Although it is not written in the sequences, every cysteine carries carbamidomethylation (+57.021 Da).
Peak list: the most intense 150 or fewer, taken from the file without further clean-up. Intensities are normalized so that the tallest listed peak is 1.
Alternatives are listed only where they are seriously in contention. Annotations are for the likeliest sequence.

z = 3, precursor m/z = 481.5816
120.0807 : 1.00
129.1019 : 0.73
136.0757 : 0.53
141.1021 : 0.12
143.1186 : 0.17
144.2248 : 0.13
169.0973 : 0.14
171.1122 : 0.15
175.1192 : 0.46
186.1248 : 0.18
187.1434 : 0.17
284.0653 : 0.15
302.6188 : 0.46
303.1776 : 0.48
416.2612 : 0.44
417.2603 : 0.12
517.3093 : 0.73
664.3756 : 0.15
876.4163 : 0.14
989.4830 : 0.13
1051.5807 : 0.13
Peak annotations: {"175.1192": "y1", "303.1776": "y2", "416.2612": "y3", "517.3093": "y4", "664.3756": "y5", "186.1248": "b2", "876.4163": "y7-H2O", "169.0973": "b2-NH3", "120.0807": "imm(F)", "136.0757": "imm(Y)", "417.2603": "y3 isotope"}
Potential peptides:
* GKYSLDDFTLQR [99%]
Calculated mass: 1441.7201 Da | Precursor error: +2.0 ppm | Share of listed intensity explained: 65% | Backbone bonds with an ion: 6 of 11 | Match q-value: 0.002 | Protein match: cAMP-dependent protein kinase (ASPBRDRAFT_405588, A0A1L9UXK0) | Location: 160-171 | Species: Aspergillus brasiliensis

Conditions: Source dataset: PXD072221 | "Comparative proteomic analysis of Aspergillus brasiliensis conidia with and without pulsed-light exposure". Source organism: Aspergillus brasiliensis CBS 101740. Recorded for this sample: strain: CBS 101740; material: conidia; treatment: untreated control; dose: 0 J/cm2. Digestion: trypsin. The mass spectrometer used for acquisition was Q Exactive HF.